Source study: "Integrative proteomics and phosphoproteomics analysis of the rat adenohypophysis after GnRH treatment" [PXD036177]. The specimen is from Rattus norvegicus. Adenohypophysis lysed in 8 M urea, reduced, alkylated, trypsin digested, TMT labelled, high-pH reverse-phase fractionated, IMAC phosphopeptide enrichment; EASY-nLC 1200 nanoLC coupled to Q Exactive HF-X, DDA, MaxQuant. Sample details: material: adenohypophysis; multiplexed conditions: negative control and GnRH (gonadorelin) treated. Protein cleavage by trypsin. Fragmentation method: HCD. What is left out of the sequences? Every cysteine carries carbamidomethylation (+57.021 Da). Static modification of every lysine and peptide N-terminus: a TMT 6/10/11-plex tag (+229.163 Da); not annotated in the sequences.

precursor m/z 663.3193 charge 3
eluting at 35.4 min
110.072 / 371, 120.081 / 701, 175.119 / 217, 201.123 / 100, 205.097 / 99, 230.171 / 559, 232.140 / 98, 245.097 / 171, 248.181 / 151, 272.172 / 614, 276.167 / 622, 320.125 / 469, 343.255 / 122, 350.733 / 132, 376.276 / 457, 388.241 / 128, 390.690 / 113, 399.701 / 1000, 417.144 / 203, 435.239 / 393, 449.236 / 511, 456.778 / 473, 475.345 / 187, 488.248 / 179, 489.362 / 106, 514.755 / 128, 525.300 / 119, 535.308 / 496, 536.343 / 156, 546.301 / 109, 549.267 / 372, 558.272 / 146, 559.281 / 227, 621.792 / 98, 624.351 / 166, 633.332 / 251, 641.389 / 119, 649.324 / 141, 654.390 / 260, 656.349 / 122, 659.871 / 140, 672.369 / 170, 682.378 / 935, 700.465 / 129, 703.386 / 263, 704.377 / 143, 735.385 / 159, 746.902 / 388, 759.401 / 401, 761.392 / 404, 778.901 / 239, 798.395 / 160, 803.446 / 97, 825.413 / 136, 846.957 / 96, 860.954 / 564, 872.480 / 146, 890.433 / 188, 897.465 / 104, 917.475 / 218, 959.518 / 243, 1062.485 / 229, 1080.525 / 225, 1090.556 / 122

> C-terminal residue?
R, that is, arginine.

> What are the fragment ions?
682.378 → b(4)+
120.081 → F immonium
230.171 → whole tag
535.308 → b(3)+
761.392 → y(8)+
633.332 → y(6)+
1062.485 → y(11)+
175.119 → y(1)+
417.144 → int. PM[Oxidation]GD
890.433 → y(9)+
704.377 → y(7)+
388.241 → b(2)+
546.301 → y(5)+
232.140 → y(2)+

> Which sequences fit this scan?
1. GTFFPM[Oxidation]GDEGASSQVGR (firm, 99%)

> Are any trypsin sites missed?
No, none.

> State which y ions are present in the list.
y1, y2, y5, y6, y7, y8, y9 and y11.